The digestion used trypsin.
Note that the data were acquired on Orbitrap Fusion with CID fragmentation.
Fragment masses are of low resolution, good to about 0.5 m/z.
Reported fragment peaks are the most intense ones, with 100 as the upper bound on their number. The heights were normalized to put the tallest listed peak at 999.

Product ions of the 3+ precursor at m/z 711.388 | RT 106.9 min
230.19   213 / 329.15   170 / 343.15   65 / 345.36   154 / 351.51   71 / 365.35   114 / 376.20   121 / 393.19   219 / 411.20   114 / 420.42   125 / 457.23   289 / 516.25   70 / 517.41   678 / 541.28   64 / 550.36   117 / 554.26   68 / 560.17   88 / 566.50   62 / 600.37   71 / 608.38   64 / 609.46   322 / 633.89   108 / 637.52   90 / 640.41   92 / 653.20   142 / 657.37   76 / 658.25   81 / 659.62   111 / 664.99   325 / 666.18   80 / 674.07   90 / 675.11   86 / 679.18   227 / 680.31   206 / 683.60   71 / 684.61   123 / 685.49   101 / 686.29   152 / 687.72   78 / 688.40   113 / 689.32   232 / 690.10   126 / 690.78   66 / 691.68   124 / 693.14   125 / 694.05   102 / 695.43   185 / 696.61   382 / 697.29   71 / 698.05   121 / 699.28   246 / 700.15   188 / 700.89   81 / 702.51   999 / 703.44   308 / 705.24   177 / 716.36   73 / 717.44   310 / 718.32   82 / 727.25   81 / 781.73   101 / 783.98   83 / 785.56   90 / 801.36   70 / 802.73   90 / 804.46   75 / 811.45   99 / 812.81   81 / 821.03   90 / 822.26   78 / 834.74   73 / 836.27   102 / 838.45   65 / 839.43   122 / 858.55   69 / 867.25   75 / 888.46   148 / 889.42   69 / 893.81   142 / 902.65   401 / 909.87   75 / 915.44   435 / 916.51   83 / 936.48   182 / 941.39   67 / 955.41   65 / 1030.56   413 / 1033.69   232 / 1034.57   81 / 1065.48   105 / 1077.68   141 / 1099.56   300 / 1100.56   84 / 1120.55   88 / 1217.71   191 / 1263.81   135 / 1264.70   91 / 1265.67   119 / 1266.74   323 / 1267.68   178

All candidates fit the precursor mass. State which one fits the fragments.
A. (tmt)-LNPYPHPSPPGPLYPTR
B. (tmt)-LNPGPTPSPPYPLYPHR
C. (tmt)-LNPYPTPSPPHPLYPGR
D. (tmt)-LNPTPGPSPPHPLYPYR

Candidate C. b and y ions matched in the spectrum: 8 for A, 5 for B, 22 for C and 5 for D.

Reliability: very strong, 99%
Assignments: 329.15: y3 | 343.15: b1 | 420.42: y7++ | 457.23: b2 | 517.41: y9++ | 541.28: b8-H2O++ | 550.36: b8++ | 554.26: b3 | 600.37: y11-H2O++ | 609.46: y11++ | 702.51: y6 | 703.44: y6 M+1 | 717.44: b4 | 718.32: b4 M+1 | 821.03: b13++ | 838.45: y15++ | 839.43: y7 | 902.65: b14++ | 915.44: b6 | 916.51: b6 M+1 | 936.48: y8 | 1033.69: y9 | 1034.57: y9 M+1 | 1099.56: b8 | 1100.56: b8 M+1 | 1120.55: y10 | 1217.71: y11